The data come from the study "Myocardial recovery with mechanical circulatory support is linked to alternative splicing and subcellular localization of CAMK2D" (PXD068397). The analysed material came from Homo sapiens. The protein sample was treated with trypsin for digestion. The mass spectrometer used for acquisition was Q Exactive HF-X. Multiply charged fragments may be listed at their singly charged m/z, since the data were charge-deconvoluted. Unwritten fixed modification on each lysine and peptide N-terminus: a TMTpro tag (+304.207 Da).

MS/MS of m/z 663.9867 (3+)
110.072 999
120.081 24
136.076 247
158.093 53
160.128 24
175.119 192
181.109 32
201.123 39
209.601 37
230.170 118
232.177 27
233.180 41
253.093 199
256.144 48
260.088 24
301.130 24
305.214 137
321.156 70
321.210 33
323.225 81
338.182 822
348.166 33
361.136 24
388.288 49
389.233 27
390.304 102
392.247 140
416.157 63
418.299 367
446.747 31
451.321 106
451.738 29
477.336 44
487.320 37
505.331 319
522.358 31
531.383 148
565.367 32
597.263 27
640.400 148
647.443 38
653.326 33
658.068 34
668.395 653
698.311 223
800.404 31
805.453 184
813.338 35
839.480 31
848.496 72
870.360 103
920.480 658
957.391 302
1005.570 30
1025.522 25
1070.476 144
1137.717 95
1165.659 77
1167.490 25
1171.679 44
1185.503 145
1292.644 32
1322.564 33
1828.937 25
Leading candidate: SLYHDISGDTSGDYR (confidence 99%)
Modifications: only the fixed ones
Calculated mass: 1988.9400 Da
Error: -0.9 ppm
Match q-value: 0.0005
Observed mass: 1988.938 Da
Residues whose order the peaks leave open: S11-D13
Fragment assignments: 110.072: imm. H, 136.076: imm. Y, 158.093: y1-NH3, 175.119: y1, 201.123: int IS, 253.093: int HD, 260.088: int SGD, 301.130: int YH, 305.214: tag ion, 321.156: y2-NH3, 338.182: y2, 361.136: int SGDT, 392.247: b1, 416.157: int YHD, 451.738: b5-H2O 2+, 477.336: a2, 487.320: b2-H2O, 505.331: b2, 597.263: y5, 640.400: a3, 668.395: b3, 698.311: y6, 805.453: b4, 813.338: y7, 870.360: y8, 920.480: b5, 957.391: y9, 1070.476: y10, 1167.490: y11-H2O, 1185.503: y11, 1292.644: b9, 1322.564: y12